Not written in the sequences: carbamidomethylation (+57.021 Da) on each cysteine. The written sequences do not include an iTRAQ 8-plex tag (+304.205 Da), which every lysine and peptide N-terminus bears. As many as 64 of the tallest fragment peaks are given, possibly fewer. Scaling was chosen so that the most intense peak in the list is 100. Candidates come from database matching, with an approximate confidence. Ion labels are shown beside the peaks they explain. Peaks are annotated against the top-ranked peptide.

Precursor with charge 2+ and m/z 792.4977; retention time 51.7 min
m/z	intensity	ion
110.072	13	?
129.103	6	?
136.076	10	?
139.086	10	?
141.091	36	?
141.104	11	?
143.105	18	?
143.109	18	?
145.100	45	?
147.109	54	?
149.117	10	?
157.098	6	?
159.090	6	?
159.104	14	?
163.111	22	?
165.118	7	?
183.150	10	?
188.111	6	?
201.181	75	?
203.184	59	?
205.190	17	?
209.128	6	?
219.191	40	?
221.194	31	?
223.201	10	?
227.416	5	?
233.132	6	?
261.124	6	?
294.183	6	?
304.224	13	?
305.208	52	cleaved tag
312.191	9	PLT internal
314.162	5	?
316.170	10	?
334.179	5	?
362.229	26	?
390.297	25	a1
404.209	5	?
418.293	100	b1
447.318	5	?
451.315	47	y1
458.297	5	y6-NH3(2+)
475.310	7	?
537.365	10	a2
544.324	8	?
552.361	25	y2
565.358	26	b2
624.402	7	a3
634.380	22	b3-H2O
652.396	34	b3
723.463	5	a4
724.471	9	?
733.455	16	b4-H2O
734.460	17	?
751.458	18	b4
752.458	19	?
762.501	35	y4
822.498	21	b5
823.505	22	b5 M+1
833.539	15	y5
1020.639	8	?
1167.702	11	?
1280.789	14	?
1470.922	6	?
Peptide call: IFSVAPLTK (99%)
Molecular formula: C61[13C]14H126N16[15N]2O18
Matched intensity: 40%
Bond coverage: 7 of 8
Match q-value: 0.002
Measured neutral mass: 1582.981 Da

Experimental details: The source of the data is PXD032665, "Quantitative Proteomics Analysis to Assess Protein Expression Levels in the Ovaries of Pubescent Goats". The sample derives from Capra hircus. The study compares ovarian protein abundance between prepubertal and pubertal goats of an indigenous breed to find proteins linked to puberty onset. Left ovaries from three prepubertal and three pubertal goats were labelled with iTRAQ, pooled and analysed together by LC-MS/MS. Recorded for this sample: strain: Anhui white goat; material: ovary; itraq mix: prepubertal and pubertal ovaries. Digestion of the proteins employed trypsin. The peptides were measured on Q Exactive HF.